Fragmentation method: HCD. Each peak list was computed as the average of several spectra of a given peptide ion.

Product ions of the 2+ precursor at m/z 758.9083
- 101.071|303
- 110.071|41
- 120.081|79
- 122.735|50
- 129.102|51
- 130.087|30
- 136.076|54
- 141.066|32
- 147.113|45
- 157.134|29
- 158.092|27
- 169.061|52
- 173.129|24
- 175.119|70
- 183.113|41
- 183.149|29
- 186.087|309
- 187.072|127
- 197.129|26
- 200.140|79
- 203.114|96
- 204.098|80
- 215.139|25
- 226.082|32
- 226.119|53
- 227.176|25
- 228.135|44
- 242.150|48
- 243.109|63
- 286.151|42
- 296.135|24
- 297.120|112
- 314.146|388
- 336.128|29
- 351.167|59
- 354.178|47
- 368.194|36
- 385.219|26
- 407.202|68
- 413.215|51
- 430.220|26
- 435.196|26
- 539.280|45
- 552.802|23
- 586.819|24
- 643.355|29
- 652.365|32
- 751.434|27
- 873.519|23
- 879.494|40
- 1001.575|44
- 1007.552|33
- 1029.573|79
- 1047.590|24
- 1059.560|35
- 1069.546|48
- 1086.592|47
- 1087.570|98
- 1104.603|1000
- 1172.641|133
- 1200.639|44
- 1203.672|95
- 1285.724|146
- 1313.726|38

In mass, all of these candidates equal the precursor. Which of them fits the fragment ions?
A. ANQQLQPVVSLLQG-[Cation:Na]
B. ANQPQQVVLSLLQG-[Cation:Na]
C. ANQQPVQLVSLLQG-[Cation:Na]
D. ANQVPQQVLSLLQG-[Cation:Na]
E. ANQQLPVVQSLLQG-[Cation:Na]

(D)
Matching b and y ions: 6 for A, 7 for B, 7 for C, 11 for D and 7 for E.

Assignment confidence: 0.99
What each peak is: 1104.60: y10; 314.15: b3; 186.09: b2; 101.07: imm Q; 297.12: b3-NH3; 1087.57: y10-NH3; 1203.67: y11; 200.14: int. QV-CO; 243.11: int. NQ; 226.12: int. PQ; 169.06: b2-NH3; 413.22: b4; 242.15: int. LQ; 1086.59: y10-H2O; 354.18: int. PQQ; 539.28: y5; 228.14: int. QV; 286.15: a3; 879.49: y8; 1313.73: y12-H2O; 1007.55: y9; 652.37: y6; 226.08: y2; 158.09: a2; 751.43: y7; 385.22: a4; 197.13: int. VP; 227.18: int. LL; 296.14: b3-H2O